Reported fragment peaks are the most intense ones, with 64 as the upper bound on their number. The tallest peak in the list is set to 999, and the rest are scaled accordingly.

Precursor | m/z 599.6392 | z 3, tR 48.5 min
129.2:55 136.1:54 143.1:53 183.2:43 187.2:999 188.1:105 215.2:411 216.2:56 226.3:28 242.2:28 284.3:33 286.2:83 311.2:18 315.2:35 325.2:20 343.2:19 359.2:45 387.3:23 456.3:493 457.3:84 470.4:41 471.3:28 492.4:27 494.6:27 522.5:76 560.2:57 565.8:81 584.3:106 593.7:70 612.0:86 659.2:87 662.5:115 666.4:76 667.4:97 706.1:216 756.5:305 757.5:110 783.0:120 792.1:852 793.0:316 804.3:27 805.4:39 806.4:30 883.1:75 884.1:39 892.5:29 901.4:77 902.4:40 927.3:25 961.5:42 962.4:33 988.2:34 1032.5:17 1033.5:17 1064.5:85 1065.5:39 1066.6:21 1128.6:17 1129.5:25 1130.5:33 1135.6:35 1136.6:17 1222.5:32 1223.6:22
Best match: TLATSTSAYMWKPPSR
Assignment confidence: 99%
Error: +1.7 ppm
Intensity explained: 66%
Bond coverage: 10 of 15
Protein's organism: Mus musculus
Stretches of unproven order: T1-L2, S5-T6, M10-W11, P14-R16
Fragment assignments: 359.2 (y3) | 456.3 (y4) | 584.3 (y5) | 901.4 (y7) | 1064.5 (y8) | 1135.6 (y9) | 1222.5 (y10) | 612.0 (y10 2+) | 706.1 (y12 2+) | 756.5 (y13 2+) | 792.1 (y14 2+) | 215.2 (b2) | 286.2 (b3) | 387.3 (b4) | 783.0 (y14-H2O 2+) | 187.2 (a2) | 136.1 (immonium Y) | 457.3 (y4 M+1) | 902.4 (y7 M+1) | 1065.5 (y8 M+1) | 1136.6 (y9 M+1) | 1223.6 (y10 M+1)

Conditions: Sample: Mus musculus. The sample: strain: Swiss; material: brain synaptic membrane fraction; time: postnatal day 15. Digestion: trypsin. Fragmentation: HCD; instrument: Orbitrap Fusion. MS2 resolution: low (0.5 m/z tolerance).